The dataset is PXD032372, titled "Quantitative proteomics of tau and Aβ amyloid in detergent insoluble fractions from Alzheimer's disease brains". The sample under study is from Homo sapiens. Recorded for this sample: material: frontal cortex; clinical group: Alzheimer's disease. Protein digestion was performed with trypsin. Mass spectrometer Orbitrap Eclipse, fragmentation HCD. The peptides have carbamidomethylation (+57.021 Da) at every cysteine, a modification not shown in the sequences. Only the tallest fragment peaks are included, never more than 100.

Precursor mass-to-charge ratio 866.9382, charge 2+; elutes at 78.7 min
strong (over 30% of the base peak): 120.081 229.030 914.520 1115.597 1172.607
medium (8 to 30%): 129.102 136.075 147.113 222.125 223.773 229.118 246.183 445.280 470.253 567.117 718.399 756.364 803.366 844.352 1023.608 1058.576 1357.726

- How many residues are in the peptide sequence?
  17 amino acid residues.

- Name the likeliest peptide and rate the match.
  #1 LDFGQGGGSPVCLAQVK - very strong

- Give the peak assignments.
  y12 at 1172.61, y8 at 914.52, immonium F at 120.08, y11 at 1115.60, y10 at 1058.58, y6 at 718.40, b2 at 229.12, y1-H2O at 129.10, y2 at 246.18, y4 at 445.28, y1 at 147.11

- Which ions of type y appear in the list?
  y1, y2, y4, y6, y8, y10, y11 and y12.